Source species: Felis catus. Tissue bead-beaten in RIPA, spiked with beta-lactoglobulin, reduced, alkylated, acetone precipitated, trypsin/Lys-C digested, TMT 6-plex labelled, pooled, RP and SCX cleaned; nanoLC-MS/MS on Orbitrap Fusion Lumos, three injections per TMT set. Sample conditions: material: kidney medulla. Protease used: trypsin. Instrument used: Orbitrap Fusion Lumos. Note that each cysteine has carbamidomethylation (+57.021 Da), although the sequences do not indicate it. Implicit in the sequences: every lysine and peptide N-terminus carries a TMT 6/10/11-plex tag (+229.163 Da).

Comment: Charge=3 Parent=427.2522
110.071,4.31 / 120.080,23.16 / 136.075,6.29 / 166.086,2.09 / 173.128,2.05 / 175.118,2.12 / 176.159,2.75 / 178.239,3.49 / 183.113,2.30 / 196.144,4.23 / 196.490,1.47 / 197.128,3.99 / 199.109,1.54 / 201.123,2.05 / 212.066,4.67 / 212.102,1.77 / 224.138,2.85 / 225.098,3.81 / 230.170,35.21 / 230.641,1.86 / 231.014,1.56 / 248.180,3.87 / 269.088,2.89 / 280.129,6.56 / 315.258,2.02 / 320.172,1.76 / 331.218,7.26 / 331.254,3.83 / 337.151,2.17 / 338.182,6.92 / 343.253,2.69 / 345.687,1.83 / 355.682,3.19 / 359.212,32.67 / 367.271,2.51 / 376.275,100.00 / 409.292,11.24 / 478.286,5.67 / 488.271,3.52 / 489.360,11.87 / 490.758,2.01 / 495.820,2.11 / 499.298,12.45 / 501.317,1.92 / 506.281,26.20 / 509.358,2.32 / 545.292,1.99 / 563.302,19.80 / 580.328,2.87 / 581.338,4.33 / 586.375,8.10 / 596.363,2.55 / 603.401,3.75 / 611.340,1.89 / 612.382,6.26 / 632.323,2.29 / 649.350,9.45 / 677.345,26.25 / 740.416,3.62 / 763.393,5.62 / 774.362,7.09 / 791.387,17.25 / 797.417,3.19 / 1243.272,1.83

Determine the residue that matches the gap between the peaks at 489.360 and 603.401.
Observed difference: 114.041. Matching residue: asparagine (N). Residue mass: 114.043.

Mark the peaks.
120.080 immonium F, 230.170 whole tag, 331.218 a1, 359.212 b1, 376.275 y1, 478.286 a2, 488.271 b2-18, 489.360 y2, 506.281 b2, 545.292 b3-18, 563.302 b3, 586.375 y3-17, 603.401 y3, 649.350 a4, 677.345 b4, 763.393 a5, 774.362 b5-17, 791.387 b5

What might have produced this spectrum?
{"EFGNNLK": "99%"}

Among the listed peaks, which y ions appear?
y1, y2 and y3.

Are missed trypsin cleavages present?
Missed sites: 0.